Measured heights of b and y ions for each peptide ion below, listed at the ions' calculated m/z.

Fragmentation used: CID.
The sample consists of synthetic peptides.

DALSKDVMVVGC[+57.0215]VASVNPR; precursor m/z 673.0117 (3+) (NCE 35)
[
243.15|2 "y(4)++"
258.14|1 "b(5)++"
272.17|25 "y(2)+"
300.16|2 "b(3)+"
322.18|1 "y(6)++"
386.21|100 "y(3)+"
387.19|20 "b(4)+"
430.71|3 "b(8)++"
451.73|6 "y(8)++"
480.24|14 "y(9)++"
480.25|14 "b(9)++"
485.28|34 "y(4)+"
515.28|3 "b(5)+"
529.77|26 "y(10)++"
529.78|26 "b(10)++"
558.29|10 "b(11)++"
572.32|67 "y(5)+"
579.31|6 "y(11)++"
630.31|4 "b(6)+"
638.31|18 "b(12)++"
643.35|67 "y(6)+"
687.84|16 "b(13)++"
694.36|1 "y(13)++"
723.36|46 "b(14)++"
729.38|4 "b(7)+"
742.42|13 "y(7)+"
751.88|5 "y(14)++"
766.88|39 "b(15)++"
816.41|64 "b(16)++"
859.44|5 "y(16)++"
860.42|11 "b(8)+"
873.43|47 "b(17)++"
902.45|15 "y(8)+"
915.98|6 "y(17)++"
921.96|5 "b(18)++"
951.50|1 "y(18)++"
959.47|39 "y(9)+"
959.49|39 "b(9)+"
1058.54|21 "y(10)+"
1058.56|21 "b(10)+"
1115.58|5 "b(11)+"
1157.61|1 "y(11)+"
1275.61|3 "b(12)+"
1374.68|1 "b(13)+"
1445.71|1 "b(14)+"
]

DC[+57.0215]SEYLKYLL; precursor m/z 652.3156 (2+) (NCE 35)
[
245.19|5 "y(2)+"
276.06|4 "b(2)+"
325.22|1 "y(5)++"
363.10|1 "b(3)+"
408.25|6 "y(3)+"
448.69|1 "b(7)++"
471.27|1 "y(7)++"
492.14|3 "b(4)+"
514.79|1 "y(8)++"
530.23|22 "b(8)++"
536.34|18 "y(4)+"
586.77|100 "b(9)++"
594.80|1 "y(9)++"
655.20|1 "b(5)+"
768.29|25 "b(6)+"
812.49|10 "y(6)+"
896.38|12 "b(7)+"
941.53|3 "y(7)+"
1028.57|10 "y(8)+"
1059.45|39 "b(8)+"
1172.53|24 "b(9)+"
1188.60|1 "y(9)+"
]

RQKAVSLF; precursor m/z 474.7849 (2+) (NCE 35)
[
166.09|26 "y(1)+"
242.65|2 "b(4)++"
279.17|38 "y(2)+"
285.17|20 "b(2)+"
292.19|12 "b(5)++"
332.71|1 "y(6)++"
335.70|8 "b(6)++"
366.20|12 "y(3)+"
392.25|100 "b(7)++"
413.26|23 "b(3)+"
484.30|22 "b(4)+"
536.31|2 "y(5)+"
583.37|95 "b(5)+"
664.40|3 "y(6)+"
670.40|34 "b(6)+"
783.48|25 "b(7)+"
792.46|2 "y(7)+"
]

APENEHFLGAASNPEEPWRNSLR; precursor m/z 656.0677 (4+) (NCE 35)
[
188.12|1 "y(3)++"
215.80|1 "y(5)+++"
245.14|1 "y(4)++"
277.82|1 "y(6)+++"
288.20|1 "y(2)+"
298.14|2 "b(3)+"
310.18|1 "y(7)+++"
323.19|1 "y(5)++"
339.65|3 "b(6)++"
353.19|1 "y(8)+++"
375.24|1 "y(3)+"
396.20|2 "y(9)+++"
412.18|2 "b(4)+"
413.18|10 "b(7)++"
416.23|1 "y(6)++"
428.55|8 "y(10)+++"
464.76|7 "y(7)++"
466.57|2 "y(11)+++"
469.72|21 "b(8)++"
489.28|4 "y(4)+"
495.58|2 "y(12)+++"
498.23|12 "b(9)++"
529.28|19 "y(8)++"
533.75|14 "b(10)++"
541.23|5 "b(5)+"
569.27|10 "b(11)++"
599.64|14 "y(16)+++"
612.79|7 "b(12)++"
642.33|100 "y(10)++"
645.38|7 "y(5)+"
648.66|3 "y(17)+++"
669.81|4 "b(13)++"
678.28|13 "b(6)+"
694.35|7 "y(18)+++"
699.35|21 "y(11)++"
711.66|2 "b(19)+++"
718.33|3 "b(14)++"
737.36|4 "y(19)+++"
742.87|47 "y(12)++"
775.38|17 "y(20)+++"
778.38|29 "y(13)++"
778.69|29 "b(21)+++"
782.85|6 "b(15)++"
813.90|18 "y(14)++"
816.38|2 "b(22)+++"
825.35|11 "b(7)+"
831.46|3 "y(6)+"
842.41|100 "y(15)++"
847.38|3 "b(16)++"
850.74|19 "y(22)+++"
898.96|16 "y(16)++"
928.51|1 "y(7)+"
938.44|2 "b(8)+"
972.49|5 "y(17)++"
995.46|2 "b(9)+"
1057.55|1 "y(8)+"
1066.50|4 "b(10)+"
1105.54|1 "y(19)++"
1137.53|3 "b(11)+"
1162.56|1 "y(20)++"
1167.53|1 "b(21)++"
1186.60|1 "y(9)+"
1224.56|1 "b(12)+"
1338.61|1 "b(13)+"
1397.69|1 "y(11)+"
]

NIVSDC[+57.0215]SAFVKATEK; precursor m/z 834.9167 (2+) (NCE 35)
[
276.16|4 "y(2)+"
327.20|9 "b(3)+"
377.20|7 "y(3)+"
411.74|1 "y(7)++"
414.23|5 "b(4)+"
447.26|7 "y(8)++"
448.24|15 "y(4)+"
490.77|1 "y(9)++"
529.26|8 "b(5)+"
576.34|18 "y(5)+"
611.30|7 "b(11)++"
628.30|11 "y(11)++"
671.82|38 "y(12)++"
675.40|20 "y(6)+"
689.29|10 "b(6)+"
697.34|5 "b(13)++"
721.35|100 "y(13)++"
761.86|10 "b(14)++"
776.32|6 "b(7)+"
777.90|24 "y(14)++"
822.47|9 "y(7)+"
847.36|7 "b(8)+"
893.51|8 "y(8)+"
980.54|14 "y(9)+"
994.43|16 "b(9)+"
1093.50|8 "b(10)+"
1140.57|24 "y(10)+"
1221.59|4 "b(11)+"
1255.60|20 "y(11)+"
1292.63|7 "b(12)+"
1342.63|39 "y(12)+"
1393.68|2 "b(13)+"
1441.70|25 "y(13)+"
1522.72|4 "b(14)+"
]